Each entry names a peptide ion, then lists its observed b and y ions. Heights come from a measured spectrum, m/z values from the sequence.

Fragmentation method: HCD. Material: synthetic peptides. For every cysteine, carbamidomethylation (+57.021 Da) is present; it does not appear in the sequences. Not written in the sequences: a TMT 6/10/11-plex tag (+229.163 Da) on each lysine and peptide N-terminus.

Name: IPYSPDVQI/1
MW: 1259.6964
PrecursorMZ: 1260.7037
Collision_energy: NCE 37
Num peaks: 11
260.160 7 y2
343.254 100 b1
359.229 3 y3
440.307 11 b2
571.309 11 y5
603.370 18 b3
658.341 2 y6
690.402 13 b4
902.482 15 b6
918.457 2 y8
1001.551 1 b7

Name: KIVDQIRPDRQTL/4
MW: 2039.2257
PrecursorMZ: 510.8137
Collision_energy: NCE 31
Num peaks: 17
132.102 3 y1
233.150 3 y2
294.218 8 b1 2+
350.760 5 b2 2+
365.198 3 y6 2+
400.294 4 b3 2+
437.955 19 b7 3+
457.807 100 b4 2+
508.648 30 b9 3+
517.309 11 y4
521.837 24 b5 2+
560.682 10 b10 3+
563.820 67 y9 2+
578.379 4 b6 2+
621.333 2 y10 2+
727.410 6 y12 2+
729.389 12 y6

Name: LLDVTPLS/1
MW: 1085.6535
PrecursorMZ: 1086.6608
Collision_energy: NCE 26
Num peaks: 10
316.187 4 y3
343.254 7 b1
417.234 2 y4
456.338 10 b2
571.365 42 b3
670.434 41 b4
744.414 1 y7
771.481 100 b5
868.534 2 b6
981.618 14 b7

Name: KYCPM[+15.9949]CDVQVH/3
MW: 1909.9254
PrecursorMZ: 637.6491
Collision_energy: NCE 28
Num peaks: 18
156.077 100 y1
255.145 25 y2
294.218 2 b1 2+
375.749 3 b2 2+
383.204 3 y3
455.765 13 b3 2+
482.272 7 y4
501.213 1 y8 2+
577.809 7 b5 2+
587.428 2 b1
597.299 1 y5
657.824 4 b6 2+
715.338 39 b7 2+
764.872 28 b8 2+
828.901 60 b9 2+
878.435 34 b10 2+
910.522 2 b3
1001.418 2 y8

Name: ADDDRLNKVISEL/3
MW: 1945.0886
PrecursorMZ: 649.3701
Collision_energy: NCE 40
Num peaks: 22
132.102 7 y1
261.145 3 y2
301.207 13 b1
348.177 4 y3
401.698 13 b5 2+
416.234 41 b2
461.261 2 y4
515.262 4 b7 2+
531.261 100 b3
646.288 33 b4
650.911 23 y9 2+
693.891 3 b8 2+
708.425 44 y10 2+
743.425 5 b9 2+
765.938 12 y11 2+
799.967 2 b10 2+
823.452 3 y12 2+
843.483 1 b11 2+
917.587 2 y6
1029.516 5 b7
1031.630 3 y7
1144.714 6 y8

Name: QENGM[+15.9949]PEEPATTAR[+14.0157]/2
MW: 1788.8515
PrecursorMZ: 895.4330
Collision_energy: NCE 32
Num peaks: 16
189.135 49 y1
260.172 7 y2
358.229 45 b1
462.267 5 y4
487.271 51 b2
601.314 33 b3
630.357 95 y6
658.336 29 b4
759.400 33 y7
805.371 66 b5
985.495 100 y9
1031.467 9 b7
1132.530 9 y10
1160.509 43 b8
1303.595 10 y12
1432.637 12 y13

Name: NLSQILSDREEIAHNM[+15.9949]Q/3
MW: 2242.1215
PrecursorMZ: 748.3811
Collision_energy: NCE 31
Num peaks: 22
147.076 6 y1
294.112 16 y2
344.213 5 b1
408.155 17 y3
457.297 4 b2
544.329 3 b3
545.214 13 y4
572.264 7 y9 2+
616.251 8 y5
628.862 4 b9 2+
672.388 14 b4
693.383 5 b10 2+
729.335 3 y6
757.904 48 b11 2+
785.472 10 b5
814.446 43 b12 2+
849.965 100 b13 2+
898.556 3 b6
918.494 40 b14 2+
975.516 14 b15 2+
1100.615 6 b8
1698.922 2 b13

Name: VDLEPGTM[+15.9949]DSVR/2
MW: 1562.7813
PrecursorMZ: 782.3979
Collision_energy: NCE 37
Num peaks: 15
175.119 32 y1
274.187 5 y2
329.239 16 b1
361.219 57 y3
444.266 78 b2
476.246 8 y4
557.350 28 b3
623.282 2 y5
686.392 100 b4
783.445 3 b5
840.466 9 b6
878.404 7 y8
941.514 7 b7
1120.530 3 y10
1235.557 1 y11

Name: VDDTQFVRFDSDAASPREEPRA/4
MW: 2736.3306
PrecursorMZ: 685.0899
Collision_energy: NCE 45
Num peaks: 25
246.156 3 y2
329.239 16 b1
343.209 100 y3
427.728 5 y7 2+
444.266 28 b2
472.251 6 y4
506.762 21 y9 2+
542.281 28 y10 2+
559.292 64 b3
595.822 7 b8 2+
601.294 10 y5
643.310 10 y12 2+
660.340 20 b4
700.824 3 y13 2+
726.870 16 b10 2+
727.022 3 y19 3+
770.386 7 b11 2+
774.358 3 y14 2+
788.399 27 b5
827.899 66 b12 2+
831.401 3 b20 3+
863.418 11 b13 2+
898.936 4 b14 2+
935.467 12 b6
942.452 2 b15 2+